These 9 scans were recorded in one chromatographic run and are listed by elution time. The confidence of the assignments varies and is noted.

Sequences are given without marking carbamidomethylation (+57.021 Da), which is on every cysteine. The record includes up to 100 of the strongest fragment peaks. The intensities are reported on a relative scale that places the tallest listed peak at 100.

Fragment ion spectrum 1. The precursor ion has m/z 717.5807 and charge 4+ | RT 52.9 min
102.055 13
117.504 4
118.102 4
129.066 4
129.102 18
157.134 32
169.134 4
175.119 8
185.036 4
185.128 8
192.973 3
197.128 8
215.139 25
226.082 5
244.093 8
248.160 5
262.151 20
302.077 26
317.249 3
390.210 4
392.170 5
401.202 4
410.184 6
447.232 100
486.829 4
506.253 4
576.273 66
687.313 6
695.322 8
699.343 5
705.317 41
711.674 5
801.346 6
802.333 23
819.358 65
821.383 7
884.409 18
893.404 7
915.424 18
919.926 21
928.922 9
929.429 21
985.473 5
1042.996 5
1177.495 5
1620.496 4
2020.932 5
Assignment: TLHEAFSGCGTIVSCKVATDHM[Oxidation]GQSR at M+2, probability 50% or TLH[Oxidation]EAFSGCGTIVSCKVATDHMGQSR at M+2, probability 10% or another sequence or form, probability 40%
Positional isomers that this scan does not fully resolve.
Assigned peaks under the best match: imm(E) = 102.055, y1+ = 175.119, b2-H2O+ = 197.128, b2+ = 215.139, y2+ = 262.151, y3+ = 390.210, y4+ = 447.232, b6+ = 699.343

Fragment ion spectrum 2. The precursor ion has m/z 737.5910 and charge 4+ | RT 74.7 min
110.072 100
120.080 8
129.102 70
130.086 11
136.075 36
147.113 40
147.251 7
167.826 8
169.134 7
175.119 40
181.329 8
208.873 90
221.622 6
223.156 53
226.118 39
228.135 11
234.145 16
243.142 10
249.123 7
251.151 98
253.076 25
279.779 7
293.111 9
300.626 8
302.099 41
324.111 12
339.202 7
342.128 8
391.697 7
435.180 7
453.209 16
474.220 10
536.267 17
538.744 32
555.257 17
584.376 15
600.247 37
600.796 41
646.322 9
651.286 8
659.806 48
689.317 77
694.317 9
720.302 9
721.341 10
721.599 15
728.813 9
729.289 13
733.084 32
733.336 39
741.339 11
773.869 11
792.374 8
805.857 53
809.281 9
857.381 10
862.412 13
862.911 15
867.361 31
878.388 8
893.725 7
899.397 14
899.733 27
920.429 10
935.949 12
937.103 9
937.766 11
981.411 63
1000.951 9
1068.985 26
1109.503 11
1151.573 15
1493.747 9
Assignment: HLSDM[Oxidation]PIHELEYELNKNSEDNTSSK at M+1, probability 98%
Assigned peaks: imm(H) = 110.072, y1-H2O+ = 129.102, y1-NH3+ = 130.086, imm(Y) = 136.075, y1+ = 147.113, a2+ = 223.156, internal-LN = 228.135, y2+ = 234.145, internal-NK = 243.142, b2+ = 251.151, internal-EY = 293.111, b5++ = 300.626, b4+ = 453.209, b8++ = 474.220, y5+ = 536.267, b9++ = 538.744, y10++ = 555.257, b5+ = 600.247, y6+ = 651.286, b11++ = 659.806, p-CH4SO++++ = 721.341, p-NH3++++ = 733.084, y13++ = 733.336, b12++ = 741.339, b7-H2O+ = 792.374, b13++ = 805.857, b14++ = 862.412, b14++ isotope = 862.911, y8+ = 867.361, y23+++ = 899.397, y23+++ isotope = 899.733, y16++ = 935.949, y24+++ = 937.103, y9+ = 981.411, y18++ = 1068.985, y10+ = 1109.503

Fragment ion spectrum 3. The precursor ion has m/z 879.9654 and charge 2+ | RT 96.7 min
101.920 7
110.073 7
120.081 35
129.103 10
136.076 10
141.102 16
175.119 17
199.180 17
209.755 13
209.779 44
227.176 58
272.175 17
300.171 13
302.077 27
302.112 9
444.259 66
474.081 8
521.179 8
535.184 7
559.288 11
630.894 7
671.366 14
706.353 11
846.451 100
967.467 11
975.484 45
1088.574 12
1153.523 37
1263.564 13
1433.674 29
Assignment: LLVSEELQ[Deamidated]PFGEQLR, probability 90%
Assigned peaks: imm(F) = 120.081, y1+ = 175.119, a2+ = 199.180, b2+ = 227.176, b6+ = 671.366, y7+ = 846.451, y8+ = 975.484, y9+ = 1088.574, y12+ = 1433.674

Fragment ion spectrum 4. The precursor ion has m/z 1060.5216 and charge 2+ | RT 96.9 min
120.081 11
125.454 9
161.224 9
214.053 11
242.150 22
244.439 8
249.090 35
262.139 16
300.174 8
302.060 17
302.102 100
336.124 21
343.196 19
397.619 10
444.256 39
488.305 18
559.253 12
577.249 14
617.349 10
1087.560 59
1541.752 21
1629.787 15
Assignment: LQTM[Oxidation]SPDEIAEAQAELLDK at M+2, probability 90%
Assigned peaks: b2+ = 242.150, y2+ = 262.139, b3+ = 343.196, y4+ = 488.305, b5-H2O+ = 559.253, y5+ = 617.349, y10+ = 1087.560, y14+ = 1541.752

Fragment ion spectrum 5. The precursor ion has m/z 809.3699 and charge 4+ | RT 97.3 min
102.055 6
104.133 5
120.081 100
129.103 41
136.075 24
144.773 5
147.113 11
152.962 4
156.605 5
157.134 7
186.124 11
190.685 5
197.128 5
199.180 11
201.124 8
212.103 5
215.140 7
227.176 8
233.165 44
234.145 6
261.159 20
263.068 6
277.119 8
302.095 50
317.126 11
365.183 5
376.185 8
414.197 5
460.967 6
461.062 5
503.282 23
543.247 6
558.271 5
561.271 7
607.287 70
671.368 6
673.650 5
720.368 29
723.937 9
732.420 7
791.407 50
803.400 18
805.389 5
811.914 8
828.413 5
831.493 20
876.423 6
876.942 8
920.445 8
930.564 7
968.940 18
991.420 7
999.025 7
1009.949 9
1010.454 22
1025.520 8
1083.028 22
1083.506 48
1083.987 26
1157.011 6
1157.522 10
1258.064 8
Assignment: GKPVDFVLCIGDDRSDEDM[Oxidation]FEAIGNAMSK at M+2, probability 90%
Assigned peaks: imm(E) = 102.055, imm(F) = 120.081, y1-H2O+ = 129.103, y1+ = 147.113, b2+ = 186.124, y2+ = 234.145, internal-NAM = 317.126, y3+ = 365.183, y6+ = 607.287, b18+++ = 673.650, y7+ = 720.368, y8+ = 791.407, y9+ = 920.445, b18++ = 1009.949, b18++ isotope = 1010.454, b20++ = 1157.011, b20++ isotope = 1157.522

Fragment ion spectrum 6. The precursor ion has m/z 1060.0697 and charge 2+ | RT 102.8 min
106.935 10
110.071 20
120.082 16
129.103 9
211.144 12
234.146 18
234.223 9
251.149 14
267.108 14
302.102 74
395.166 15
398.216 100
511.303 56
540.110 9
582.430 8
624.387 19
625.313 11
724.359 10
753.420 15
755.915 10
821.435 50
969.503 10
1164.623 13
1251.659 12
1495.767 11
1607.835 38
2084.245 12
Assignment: FLHIIENSPVFPVLYDSK at M+1, probability 99%
Assigned peaks: imm(H) = 110.071, imm(F) = 120.082, y1-H2O+ = 129.103, y2+ = 234.146, internal-LH = 251.149, b3+ = 398.216, b4+ = 511.303, b5+ = 624.387, y5+ = 625.313, b6+ = 753.420, y7+ = 821.435, y10+ = 1164.623, y11+ = 1251.659, y14+ = 1607.835

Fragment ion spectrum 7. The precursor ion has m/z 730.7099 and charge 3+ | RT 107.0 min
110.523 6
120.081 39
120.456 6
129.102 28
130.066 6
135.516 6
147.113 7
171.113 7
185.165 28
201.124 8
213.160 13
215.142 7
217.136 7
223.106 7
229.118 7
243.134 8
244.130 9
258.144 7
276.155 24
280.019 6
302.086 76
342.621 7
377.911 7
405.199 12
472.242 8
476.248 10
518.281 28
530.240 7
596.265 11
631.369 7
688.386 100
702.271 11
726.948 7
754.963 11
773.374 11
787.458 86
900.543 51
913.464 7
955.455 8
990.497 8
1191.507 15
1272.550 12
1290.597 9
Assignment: IDDKW[Oxidation]VTDSDVIVGILEEK, probability 70% or another sequence or form, probability 30%
Assigned peaks: y1-H2O+ = 129.102, y2-NH3++ = 130.066, y1+ = 147.113, internal-GI = 171.113, internal-VI-CO = 185.165, a2+ = 201.124, internal-VI = 213.160, b2+ = 229.118, internal-LE = 243.134, internal-DK = 244.130, y2-H2O+ = 258.144, y2+ = 276.155, y3+ = 405.199, b4+ = 472.242, y4+ = 518.281, b9-NH3++ = 530.240, b10++ = 596.265, y5+ = 631.369, y6+ = 688.386, b6+ = 773.374, y7+ = 787.458, y8+ = 900.543, b10+ = 1191.507, b11+ = 1290.597

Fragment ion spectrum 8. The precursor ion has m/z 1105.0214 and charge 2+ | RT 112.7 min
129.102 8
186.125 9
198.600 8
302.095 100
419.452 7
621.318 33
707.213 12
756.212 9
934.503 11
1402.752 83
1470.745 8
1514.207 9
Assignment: TMEDDDVPNSGLLSLPFMAR at M+1, probability 60% or another sequence or form, probability 40%
Assigned peaks: y5+ = 621.318, b6+ = 707.213, y8+ = 934.503, y13+ = 1402.752

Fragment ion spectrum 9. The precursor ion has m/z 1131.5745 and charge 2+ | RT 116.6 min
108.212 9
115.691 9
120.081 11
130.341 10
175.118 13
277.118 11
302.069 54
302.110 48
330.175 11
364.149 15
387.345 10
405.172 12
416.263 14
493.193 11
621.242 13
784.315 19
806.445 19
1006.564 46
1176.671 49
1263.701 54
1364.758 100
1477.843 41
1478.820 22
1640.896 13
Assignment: SEFEQYITSGLSLNLYQLR at M+1, probability 99%
Assigned peaks: imm(F) = 120.081, y1+ = 175.118, internal-EF = 277.118, b3+ = 364.149, y3+ = 416.263, b4+ = 493.193, b5+ = 621.242, b6+ = 784.315, y6+ = 806.445, y8+ = 1006.564, y10+ = 1176.671, y11+ = 1263.701, y12+ = 1364.758, y13+ = 1477.843, y14+ = 1640.896

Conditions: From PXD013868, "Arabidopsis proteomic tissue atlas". The sample material stems from Arabidopsis thaliana. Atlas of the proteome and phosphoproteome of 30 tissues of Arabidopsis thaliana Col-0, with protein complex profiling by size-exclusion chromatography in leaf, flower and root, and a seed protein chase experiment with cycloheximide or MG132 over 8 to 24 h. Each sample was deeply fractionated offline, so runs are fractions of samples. Sample details: strain: Columbia-0; genotype: wild type. The peptides result from digestion with trypsin. Setup: Q Exactive HF, HCD.